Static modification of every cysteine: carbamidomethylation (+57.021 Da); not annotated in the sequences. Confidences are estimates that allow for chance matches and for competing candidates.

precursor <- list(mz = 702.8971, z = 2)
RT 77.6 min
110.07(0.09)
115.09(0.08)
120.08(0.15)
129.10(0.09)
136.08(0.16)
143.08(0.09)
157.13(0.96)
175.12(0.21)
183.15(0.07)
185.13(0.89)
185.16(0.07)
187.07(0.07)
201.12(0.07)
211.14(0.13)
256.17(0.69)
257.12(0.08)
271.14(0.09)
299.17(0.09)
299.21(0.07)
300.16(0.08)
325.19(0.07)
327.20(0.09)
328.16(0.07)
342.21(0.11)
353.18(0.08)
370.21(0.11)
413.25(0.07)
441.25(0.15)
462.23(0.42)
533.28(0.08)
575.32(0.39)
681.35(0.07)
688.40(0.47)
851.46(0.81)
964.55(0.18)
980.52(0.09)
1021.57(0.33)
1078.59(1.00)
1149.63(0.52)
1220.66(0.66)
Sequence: ALAAGGLYIIGTER
Assignment confidence: possible
Lower-ranked matches: AIAAGGLYIIGTER [possible]
Neutral mass: 1403.780 Da
Matched peaks (first sequence): y1+ +R 175.12 | y4+ +GTE 462.23 | y5+ +I 575.32 | y6+ +I 688.40 | y7+ +Y 851.46 | y8+ +L 964.55 | y9+ +G 1021.57 | y10+ +G 1078.59 | y11+ +A 1149.63 | y12+ +A 1220.66 | b2+ +AL 185.13 | b3+ +A 256.17 | b4+ +A 327.20 | b6+ +GG 441.25 | a2+ 157.13 | a4+ 299.21 | a6+ 413.25 | internal AA-CO 115.09 | internal AA 143.08 | internal AAGG 257.12 | internal AGGL 299.17 | imm(Y) 136.08

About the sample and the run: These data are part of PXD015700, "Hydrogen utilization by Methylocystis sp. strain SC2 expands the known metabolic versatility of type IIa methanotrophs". In terms of species, the sample is from Methylocystis hydrogenophila. The sample: strain: SC2; material: cells. Proteins were proteolysed with trypsin. Mass spectrometer used: Q Exactive.